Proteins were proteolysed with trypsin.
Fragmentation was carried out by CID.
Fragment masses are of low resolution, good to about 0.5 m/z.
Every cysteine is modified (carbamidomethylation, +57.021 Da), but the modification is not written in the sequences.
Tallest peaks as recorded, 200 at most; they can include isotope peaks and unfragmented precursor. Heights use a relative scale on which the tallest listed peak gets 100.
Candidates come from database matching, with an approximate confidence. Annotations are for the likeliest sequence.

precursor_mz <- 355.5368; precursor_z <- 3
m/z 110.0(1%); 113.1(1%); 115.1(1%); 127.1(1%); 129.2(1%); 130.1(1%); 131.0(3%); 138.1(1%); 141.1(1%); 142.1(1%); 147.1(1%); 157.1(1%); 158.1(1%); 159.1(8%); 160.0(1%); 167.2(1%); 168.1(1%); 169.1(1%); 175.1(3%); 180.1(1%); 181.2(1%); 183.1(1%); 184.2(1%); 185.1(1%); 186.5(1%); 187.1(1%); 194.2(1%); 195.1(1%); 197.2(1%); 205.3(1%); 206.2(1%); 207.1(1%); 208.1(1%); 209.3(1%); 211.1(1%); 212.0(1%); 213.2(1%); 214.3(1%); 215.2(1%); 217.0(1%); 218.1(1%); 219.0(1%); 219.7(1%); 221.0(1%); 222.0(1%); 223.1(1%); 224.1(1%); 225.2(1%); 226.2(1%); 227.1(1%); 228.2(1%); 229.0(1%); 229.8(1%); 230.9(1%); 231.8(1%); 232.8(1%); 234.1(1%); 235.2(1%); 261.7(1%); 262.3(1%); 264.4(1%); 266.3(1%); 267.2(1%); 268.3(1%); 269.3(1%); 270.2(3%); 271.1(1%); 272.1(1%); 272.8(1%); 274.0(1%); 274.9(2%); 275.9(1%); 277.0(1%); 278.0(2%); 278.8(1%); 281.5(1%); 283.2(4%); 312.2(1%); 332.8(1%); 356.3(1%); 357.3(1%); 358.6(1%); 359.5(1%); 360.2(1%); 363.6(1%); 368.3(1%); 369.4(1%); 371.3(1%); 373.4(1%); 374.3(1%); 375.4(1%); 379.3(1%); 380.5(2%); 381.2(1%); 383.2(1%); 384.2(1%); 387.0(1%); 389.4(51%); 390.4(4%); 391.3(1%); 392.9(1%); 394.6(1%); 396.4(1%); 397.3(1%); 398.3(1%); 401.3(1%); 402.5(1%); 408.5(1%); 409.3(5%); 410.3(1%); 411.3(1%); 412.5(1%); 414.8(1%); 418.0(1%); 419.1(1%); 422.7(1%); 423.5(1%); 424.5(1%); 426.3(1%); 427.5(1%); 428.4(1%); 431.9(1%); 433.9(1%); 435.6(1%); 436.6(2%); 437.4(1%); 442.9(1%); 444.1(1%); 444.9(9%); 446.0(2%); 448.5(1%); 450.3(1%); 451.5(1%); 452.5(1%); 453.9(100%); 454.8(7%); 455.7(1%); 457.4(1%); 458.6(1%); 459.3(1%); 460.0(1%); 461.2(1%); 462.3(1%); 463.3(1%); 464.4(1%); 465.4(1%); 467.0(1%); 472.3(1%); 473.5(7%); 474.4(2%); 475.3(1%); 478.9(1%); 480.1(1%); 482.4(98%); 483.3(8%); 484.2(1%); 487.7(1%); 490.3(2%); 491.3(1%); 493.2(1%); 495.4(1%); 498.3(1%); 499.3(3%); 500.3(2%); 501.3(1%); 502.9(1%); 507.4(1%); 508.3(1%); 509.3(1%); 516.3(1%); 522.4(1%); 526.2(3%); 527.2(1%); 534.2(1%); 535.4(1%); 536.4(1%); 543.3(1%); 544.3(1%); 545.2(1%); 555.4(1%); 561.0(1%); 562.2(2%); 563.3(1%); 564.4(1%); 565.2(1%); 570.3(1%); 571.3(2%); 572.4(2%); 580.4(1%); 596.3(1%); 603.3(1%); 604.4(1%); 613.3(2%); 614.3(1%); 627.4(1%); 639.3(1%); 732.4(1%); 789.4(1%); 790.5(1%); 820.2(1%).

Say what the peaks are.
y1 (175.1) | y3 (409.3) | y4^2 (283.2) | y6^2 (389.4) | y7^2 (453.9) | y8^2 (482.4) | b2 (159.1) | y7-H2O^2 (444.9) | b3-H2O (270.2) | a2 (131.0) | y3 isotope (410.3)

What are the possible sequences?
TGELVRPHR [very high]

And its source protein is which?
Large ribosomal subunit protein bL32 (rpmF, Q6MLJ4, Bdellovibrio bacteriovorus), residues 33 to 41.

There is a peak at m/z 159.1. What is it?
The ion b2 accounts for m/z 159.1: the first 2 residues (TG), charge 1+.

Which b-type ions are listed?
b2.

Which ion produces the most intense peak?
For m/z 453.9, the assignment is y7^2: the last 7 residues (ELVRPHR), charge 2+.